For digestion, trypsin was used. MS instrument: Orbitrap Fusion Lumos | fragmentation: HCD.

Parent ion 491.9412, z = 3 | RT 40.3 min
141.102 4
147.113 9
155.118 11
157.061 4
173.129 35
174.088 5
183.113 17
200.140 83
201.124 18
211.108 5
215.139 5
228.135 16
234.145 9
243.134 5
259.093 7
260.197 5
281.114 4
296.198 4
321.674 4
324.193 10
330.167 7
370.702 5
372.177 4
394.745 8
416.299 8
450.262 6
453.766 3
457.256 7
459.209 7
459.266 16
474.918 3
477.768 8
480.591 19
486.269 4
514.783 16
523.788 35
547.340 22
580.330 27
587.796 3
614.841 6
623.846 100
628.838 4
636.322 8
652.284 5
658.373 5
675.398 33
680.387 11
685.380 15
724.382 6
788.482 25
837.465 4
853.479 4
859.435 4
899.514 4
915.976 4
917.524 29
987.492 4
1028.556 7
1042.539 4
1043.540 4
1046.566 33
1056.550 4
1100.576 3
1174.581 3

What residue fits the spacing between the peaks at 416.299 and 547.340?
A difference of 131.041 is observed; it matches methionine (M), residue mass 131.040.

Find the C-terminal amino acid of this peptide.
Lysine (K).

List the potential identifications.
NLSLEELQMRLK (prob. 0.99)

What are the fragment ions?
147.113 y1, 260.197 y2, 416.299 y3, 547.340 y4, 675.398 y5, 788.482 y6, 394.745 y6++, 917.524 y7, 459.266 y7++, 1046.566 y8, 523.788 y8++, 580.330 y9++, 623.846 y10++, 680.387 y11++, 228.135 b2, 658.373 y5-NH3, 899.514 y7-H2O, 450.262 y7-H2O++, 1028.556 y8-H2O, 514.783 y8-H2O++, 614.841 y10-H2O++, 211.108 b2-NH3, 200.140 a2, 486.269 precursor-NH3+++, 173.129 int. LS-CO, 183.113 int. LS-H2O, 201.124 int. LS, 215.139 int. LE-CO, 243.134 int. LE, 259.093 int. EE, 330.167 int. SLE, 372.177 int. LEE, 459.209 int. SLEE

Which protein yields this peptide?
Serine/threonine-protein kinase 3 (STK3, Q13188, Homo sapiens), residues 442 to 453; it is shared, with other genes numbering 1.

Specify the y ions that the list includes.
y1, y2, y3, y4, y5, y6, y7, y8, y9, y10 and y11.

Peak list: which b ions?
b2.

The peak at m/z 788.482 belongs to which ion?
m/z 788.482 is identified as y6, representing the last 6 residues (LQMRLK), charge 1+.